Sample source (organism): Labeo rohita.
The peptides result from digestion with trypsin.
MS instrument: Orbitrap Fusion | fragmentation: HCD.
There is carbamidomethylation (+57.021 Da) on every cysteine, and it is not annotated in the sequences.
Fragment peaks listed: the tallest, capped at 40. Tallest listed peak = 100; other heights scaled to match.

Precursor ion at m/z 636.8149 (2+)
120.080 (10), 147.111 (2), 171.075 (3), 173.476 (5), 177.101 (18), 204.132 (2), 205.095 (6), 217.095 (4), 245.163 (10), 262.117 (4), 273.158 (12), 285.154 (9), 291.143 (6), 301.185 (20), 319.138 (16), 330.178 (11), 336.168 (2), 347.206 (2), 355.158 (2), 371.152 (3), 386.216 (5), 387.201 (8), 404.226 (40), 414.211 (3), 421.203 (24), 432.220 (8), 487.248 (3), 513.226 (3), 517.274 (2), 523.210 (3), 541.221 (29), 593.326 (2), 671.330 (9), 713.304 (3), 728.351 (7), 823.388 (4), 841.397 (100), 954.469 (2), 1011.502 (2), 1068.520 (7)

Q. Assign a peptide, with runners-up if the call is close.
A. GFGGLP(ox)GPSGEPGK - high

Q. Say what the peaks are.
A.
immonium F: 120.080
y1: 147.111
int P(ox)G: 171.075
a2: 177.101
y2: 204.132
b2: 205.095
b3: 262.117
a4: 291.143
y3: 301.185
b4: 319.138
y7 2+: 336.168
int P(ox)GPS: 355.158
int PSGE: 371.152
a5: 404.226
b5-H2O: 414.211
y9 2+: 421.203
b5: 432.220
y5: 487.248
int P(ox)GPSGE: 541.221
y7: 671.330
y8: 728.351
y9-H2O: 823.388
y9: 841.397
y11: 1011.502
y12: 1068.520

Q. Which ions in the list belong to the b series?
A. b2, b3, b4 and b5.

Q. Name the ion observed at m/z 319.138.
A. What appears at m/z 319.138 is b4, namely the first 4 residues (GFGG), charge 1+.

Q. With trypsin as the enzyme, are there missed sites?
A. No missed cleavages.